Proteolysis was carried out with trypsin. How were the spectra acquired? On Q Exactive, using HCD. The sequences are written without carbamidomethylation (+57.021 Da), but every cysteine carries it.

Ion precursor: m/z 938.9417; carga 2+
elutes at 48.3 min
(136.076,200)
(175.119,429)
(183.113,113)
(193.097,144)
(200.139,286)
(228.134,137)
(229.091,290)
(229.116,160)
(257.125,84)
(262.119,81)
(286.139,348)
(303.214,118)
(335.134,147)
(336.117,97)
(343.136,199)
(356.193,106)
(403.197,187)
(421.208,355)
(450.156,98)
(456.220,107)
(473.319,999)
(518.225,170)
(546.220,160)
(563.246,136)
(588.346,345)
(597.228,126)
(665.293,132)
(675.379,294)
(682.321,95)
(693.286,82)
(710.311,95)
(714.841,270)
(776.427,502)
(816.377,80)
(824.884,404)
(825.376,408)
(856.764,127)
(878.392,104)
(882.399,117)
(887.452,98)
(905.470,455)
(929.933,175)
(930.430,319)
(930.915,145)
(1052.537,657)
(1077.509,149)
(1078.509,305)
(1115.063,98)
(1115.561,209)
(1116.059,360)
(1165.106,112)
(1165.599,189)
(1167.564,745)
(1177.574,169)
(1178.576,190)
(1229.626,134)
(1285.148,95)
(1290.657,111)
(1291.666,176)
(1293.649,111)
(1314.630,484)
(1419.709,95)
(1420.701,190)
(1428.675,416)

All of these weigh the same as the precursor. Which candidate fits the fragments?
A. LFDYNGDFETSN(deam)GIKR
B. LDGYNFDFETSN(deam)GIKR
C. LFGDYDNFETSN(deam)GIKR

Best fit: B
The number of matched b and y ions is 11 for A, 18 for B and 9 for C.

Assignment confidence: 0.99
Annotated peaks: 136.076 immonium Y | 175.119 y1 | 229.116 b2 | 262.119 int. NF | 286.139 b3 | 303.214 y2 | 335.134 int. GYN | 336.117 int. DGY | 473.319 y4 | 546.220 b5-NH3 | 563.246 b5 | 588.346 y5 | 675.379 y6 | 682.321 a6 | 693.286 b6-NH3 | 710.311 b6 | 714.841 y12^2 | 776.427 y7 | 816.377 y14-NH3^2 | 824.884 y14^2 | 882.399 y15^2 | 887.452 y8-H2O | 905.470 y8 | 929.933 precursor-H2O^2 | 930.430 precursor-NH3^2 | 1052.537 y9 | 1167.564 y10 | 1314.630 y11 | 1428.675 y12